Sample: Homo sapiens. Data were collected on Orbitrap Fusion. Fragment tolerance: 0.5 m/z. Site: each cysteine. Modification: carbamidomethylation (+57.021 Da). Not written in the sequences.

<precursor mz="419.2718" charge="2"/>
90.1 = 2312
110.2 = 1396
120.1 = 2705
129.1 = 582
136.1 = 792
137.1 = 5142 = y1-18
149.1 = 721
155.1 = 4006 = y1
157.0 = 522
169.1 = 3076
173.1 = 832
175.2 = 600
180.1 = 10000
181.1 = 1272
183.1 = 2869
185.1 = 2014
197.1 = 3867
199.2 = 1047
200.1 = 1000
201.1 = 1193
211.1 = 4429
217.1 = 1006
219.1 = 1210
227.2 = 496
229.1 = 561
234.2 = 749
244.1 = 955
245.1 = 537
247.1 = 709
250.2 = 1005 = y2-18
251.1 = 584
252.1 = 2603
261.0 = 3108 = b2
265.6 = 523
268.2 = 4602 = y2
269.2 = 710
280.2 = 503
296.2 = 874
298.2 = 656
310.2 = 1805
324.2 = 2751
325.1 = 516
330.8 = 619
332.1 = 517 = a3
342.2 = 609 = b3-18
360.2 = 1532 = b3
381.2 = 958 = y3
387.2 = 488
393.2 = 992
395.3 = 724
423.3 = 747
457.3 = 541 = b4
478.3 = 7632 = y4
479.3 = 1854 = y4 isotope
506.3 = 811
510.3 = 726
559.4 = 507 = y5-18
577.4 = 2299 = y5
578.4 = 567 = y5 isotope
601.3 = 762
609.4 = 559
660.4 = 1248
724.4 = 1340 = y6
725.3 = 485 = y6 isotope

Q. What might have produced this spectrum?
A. {"LM(ox)VPLLK(+8)": 0.99}

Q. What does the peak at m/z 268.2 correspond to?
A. You are looking at y2 at m/z 268.2, which corresponds to the last 2 residues (LK), charge 1+.

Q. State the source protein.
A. Importin-5 (IPO5, O00410), residues 706 to 712 (other genes whose proteins hold it: 1).

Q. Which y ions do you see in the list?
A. y1, y2, y3, y4, y5 and y6.